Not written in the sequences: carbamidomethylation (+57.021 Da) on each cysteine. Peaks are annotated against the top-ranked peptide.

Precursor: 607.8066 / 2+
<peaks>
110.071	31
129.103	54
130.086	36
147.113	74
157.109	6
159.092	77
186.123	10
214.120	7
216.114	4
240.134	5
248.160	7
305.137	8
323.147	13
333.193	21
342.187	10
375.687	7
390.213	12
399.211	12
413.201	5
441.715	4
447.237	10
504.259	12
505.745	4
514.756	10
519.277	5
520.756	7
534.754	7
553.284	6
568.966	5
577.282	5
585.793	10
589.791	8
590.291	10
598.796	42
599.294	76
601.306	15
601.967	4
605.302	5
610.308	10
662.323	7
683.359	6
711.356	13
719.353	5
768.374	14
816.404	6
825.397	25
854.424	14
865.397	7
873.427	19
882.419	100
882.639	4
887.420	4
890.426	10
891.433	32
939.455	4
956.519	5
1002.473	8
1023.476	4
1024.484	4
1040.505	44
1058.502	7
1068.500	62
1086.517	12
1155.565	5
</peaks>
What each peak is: 147.11 is y1 +K | 333.19 is y2 +W | 390.21 is y3 +G | 447.24 is y4 +G | 504.26 is y5 +G | 605.30 is y6 +T | 662.32 is y7 +G | 719.35 is y8 +G | 816.40 is y9 +P | 873.43 is y10 +G | 1058.50 is y13 +GGA | 342.19 is b4 | 399.21 is b5 +G | 553.28 is b7 +PG | 610.31 is b8 +G | 711.36 is b9 +T | 768.37 is b10 +G | 825.40 is b11 +G | 413.20 is b11 2+ | 882.42 is b12 +G | 441.72 is b12 2+ | 1068.50 is b13 +W | 534.75 is b13 2+ | 129.10 is y1-H2O | 130.09 is y1-NH3 | 1040.51 is y13-H2O | 520.76 is y13-H2O 2+ | 375.69 is b10-H2O 2+ | 865.40 is b12-NH3 | 683.36 is a9 | 854.42 is a12 | 598.80 is parent-H2O 2+ | 599.29 is parent-NH3 2+ | 159.09 is imm W
Ranking:
1. RGGAGPGGTGGGWK: firm, 99%
Modifications: none | Molecular formula: C51H79N19O16 | Precursor mass error: +2.8 ppm | Share of listed intensity explained: 76% | Bond coverage: 11 of 13 | Source protein: Golgi apparatus protein 1 (Glg1, Q61543)

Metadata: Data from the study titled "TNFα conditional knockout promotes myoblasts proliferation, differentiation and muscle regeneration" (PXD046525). The sample derives from Mus musculus. Conditions of this sample: material: primary myoblasts; genotype: floxed control (Tnf flox); time: 2 days differentiation; extract: nuclear protein fraction. The proteins had been digested by trypsin. The mass spectrometer used was Orbitrap Exploris 480, with HCD as the fragmentation method.